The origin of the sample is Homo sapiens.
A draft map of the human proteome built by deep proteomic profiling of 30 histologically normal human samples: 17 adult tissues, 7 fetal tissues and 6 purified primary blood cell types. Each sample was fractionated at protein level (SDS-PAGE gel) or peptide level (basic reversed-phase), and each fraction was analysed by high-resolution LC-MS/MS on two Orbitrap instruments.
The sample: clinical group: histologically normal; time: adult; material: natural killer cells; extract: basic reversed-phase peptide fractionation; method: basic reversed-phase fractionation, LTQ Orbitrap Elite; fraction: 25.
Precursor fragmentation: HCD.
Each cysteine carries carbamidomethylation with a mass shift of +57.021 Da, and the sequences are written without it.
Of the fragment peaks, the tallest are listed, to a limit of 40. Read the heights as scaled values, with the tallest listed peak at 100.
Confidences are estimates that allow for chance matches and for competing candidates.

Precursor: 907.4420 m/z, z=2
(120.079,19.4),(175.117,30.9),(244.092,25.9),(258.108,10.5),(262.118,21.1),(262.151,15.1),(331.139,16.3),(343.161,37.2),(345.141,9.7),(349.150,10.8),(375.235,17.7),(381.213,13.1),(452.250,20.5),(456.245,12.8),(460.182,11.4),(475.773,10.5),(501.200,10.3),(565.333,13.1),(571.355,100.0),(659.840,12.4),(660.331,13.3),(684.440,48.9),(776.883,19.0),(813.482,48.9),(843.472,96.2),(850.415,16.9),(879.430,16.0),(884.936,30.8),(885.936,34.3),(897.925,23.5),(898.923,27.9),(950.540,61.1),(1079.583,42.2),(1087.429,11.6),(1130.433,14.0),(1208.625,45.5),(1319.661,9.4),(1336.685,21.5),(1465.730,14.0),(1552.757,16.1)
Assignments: 120.079 -> F immonium; 175.117 -> y1; 258.108 -> internal-EQ; 262.118 -> b2; 262.151 -> y2; 331.139 -> b3-H2O; 345.141 -> internal-SEQ; 349.150 -> b3; 375.235 -> y3; 460.182 -> b4-H2O; 475.773 -> y8(2+); 501.200 -> b8(2+); 571.355 -> y5; 659.840 -> y11-H2O(2+); 660.331 -> y11-NH3(2+); 684.440 -> y6; 813.482 -> y7; 850.415 -> y14(2+); 898.923 -> precursor-NH3(2+); 950.540 -> y8; 1079.583 -> y9; 1130.433 -> b9; 1208.625 -> y10; 1319.661 -> y11-NH3; 1336.685 -> y11; 1465.730 -> y12
Hits:
#1 (+43.01)-AFSEQEEHELPVLSR (99%)
Modified residues: carbamylation on the N-terminus; Molecular formula: C78H120N22O28; Precursor mass error: +2.9 ppm; Cleavages seen: 13 of 14; Protein's organism: Homo sapiens